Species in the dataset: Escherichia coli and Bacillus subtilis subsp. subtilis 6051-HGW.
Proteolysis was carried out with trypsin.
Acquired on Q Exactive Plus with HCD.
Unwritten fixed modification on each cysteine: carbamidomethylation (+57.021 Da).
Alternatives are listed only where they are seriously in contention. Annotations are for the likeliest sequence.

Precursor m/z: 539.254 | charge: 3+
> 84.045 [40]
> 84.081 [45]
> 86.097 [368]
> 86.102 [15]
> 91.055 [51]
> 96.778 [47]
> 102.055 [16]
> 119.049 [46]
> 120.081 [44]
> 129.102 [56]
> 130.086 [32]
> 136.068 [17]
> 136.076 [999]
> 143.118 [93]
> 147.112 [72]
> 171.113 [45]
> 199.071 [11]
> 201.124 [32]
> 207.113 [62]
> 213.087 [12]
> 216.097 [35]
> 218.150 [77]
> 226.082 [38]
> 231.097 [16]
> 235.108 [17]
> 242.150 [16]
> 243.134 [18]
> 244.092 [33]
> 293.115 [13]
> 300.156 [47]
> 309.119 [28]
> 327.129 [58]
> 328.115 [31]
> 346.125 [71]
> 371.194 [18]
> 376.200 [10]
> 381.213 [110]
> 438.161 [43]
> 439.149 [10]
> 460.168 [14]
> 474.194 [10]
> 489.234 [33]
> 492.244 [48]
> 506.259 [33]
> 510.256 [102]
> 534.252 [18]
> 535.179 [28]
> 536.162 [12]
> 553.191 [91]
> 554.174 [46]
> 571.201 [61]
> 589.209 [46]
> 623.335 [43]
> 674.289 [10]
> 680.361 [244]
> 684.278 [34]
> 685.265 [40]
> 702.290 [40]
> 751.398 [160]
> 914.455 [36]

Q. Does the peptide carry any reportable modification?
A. No modifications to list.

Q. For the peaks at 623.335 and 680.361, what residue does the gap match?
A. Gap of 57.026 observed, consistent with residue mass 57.021 for glycine (G).

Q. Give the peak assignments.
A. 147.11 y1 +K | 218.15 y2 +A | 381.21 y3 +Y | 510.26 y4 +E | 623.34 y5 +I | 680.36 y6 +G | 751.40 y7 +A | 376.20 y7++ | 914.46 y8 +Y | 244.09 b2 +EN | 589.21 b5 +TED | 702.29 b6 +I | 129.10 y1-H2O | 130.09 y1-NH3 | 201.12 y2-NH3 | 492.24 y4-H2O | 226.08 b2-H2O | 327.13 b3-H2O | 328.12 b3-NH3 | 571.20 b5-H2O | 684.28 b6-H2O | 685.27 b6-NH3 | 102.06 a1 | 216.10 a2 | 143.12 int GI-CO | 171.11 int GI | 207.11 int YA-CO | 213.09 int TE-H2O | 231.10 int TE | 235.11 int YA | 242.15 int AGI | 243.13 int IE | 293.12 int EY | 300.16 int GIE | 346.13 int TED | 371.19 int AGIE | 460.17 int NTED | 84.05 immonium E-H2O | 84.08 immonium K-NH3 | 86.10 immonium L/I | 136.08 immonium Y

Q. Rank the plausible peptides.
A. ENTEDIYAGIEYAK
Confidence: 0.99